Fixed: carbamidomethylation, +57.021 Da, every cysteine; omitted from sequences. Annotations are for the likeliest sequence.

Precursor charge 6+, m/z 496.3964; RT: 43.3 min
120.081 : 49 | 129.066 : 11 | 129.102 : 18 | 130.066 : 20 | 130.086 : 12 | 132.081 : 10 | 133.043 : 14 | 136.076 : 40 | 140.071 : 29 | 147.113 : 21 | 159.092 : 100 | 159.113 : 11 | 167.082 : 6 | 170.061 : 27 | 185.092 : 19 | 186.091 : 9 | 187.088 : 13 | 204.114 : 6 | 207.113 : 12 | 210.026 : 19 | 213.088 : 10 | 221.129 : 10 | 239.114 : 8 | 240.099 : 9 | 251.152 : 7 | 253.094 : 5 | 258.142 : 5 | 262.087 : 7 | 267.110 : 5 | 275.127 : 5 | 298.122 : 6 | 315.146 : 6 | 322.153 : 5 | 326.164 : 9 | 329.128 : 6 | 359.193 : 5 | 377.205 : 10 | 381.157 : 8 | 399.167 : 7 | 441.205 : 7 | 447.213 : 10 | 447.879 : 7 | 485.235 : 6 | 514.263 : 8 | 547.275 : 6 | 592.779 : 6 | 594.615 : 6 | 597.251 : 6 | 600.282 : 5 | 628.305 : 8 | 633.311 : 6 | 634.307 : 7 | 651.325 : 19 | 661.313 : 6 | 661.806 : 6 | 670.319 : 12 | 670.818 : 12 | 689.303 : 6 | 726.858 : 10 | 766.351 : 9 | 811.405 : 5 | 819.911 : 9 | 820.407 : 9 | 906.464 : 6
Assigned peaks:
- 147.113: y(1) +K
- 377.205: y(3) +TE
- 514.263: y(4) +H
- 651.325: y(5) +H
- 326.164: y(5)++
- 592.779: y(10)++
- 661.313: y(11)++ +H
- 441.205: y(11)+++
- 129.102: y(1)-H2O
- 130.086: y(1)-NH3
- 258.142: y(2)-H2O
- 130.066: y(2)-NH3++
- 359.193: y(3)-H2O
- 633.311: y(5)-H2O
- 634.307: y(5)-NH3
- 213.088: b(2)-H2O
- 399.167: b(3)-H2O
- 120.081: imm. F
- 133.043: imm. C(cam)
- 159.092: imm. W
Suggested sequence: ETWQQGNTFTCSVLHEGLHN[Ammonia-loss]HHTEK [very low, 35%]; other [moderate, 65%]

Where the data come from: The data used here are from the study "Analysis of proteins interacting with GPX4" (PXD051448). Taxonomy: Homo sapiens. Experimental condition: strain: HEK293T; material: cell lysate; genotype: overexpression of Flag-GPX4; extract: anti-Flag immunoprecipitation. Digest: trypsin. The instrument was LTQ Orbitrap, and the fragmentation method was HCD.